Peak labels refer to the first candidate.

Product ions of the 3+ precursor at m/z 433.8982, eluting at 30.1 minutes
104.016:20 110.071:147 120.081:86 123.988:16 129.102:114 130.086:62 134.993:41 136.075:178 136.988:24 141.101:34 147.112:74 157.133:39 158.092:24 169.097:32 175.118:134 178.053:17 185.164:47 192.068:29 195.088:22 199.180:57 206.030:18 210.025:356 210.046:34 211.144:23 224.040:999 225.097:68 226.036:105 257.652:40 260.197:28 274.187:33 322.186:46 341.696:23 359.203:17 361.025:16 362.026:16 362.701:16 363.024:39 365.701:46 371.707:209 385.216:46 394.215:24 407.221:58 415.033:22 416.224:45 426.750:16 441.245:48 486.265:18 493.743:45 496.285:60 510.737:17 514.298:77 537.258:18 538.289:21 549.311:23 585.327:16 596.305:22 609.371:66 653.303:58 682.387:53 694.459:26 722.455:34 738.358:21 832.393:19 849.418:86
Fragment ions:
175.118	y1 +R
322.186	y2 +F
549.311	y4 +NL
849.418	y7 +GQD
493.743	y8++ +H
537.258	y9++ +S
158.092	y1-NH3
832.393	y7-NH3
199.180	a2
110.071	imm H
120.081	imm F
Potential peptides:
1) LLSHGQDNLFR (prob. 99%)
Calculated monoisotopic mass: 1298.6731 Da
Precursor mass error: -0.3 ppm
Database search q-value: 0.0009
Order not shown by the fragments: G5-D7, N8-L9

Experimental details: Digestion protease: trypsin. Measurements were performed with Q Exactive HF as the instrument.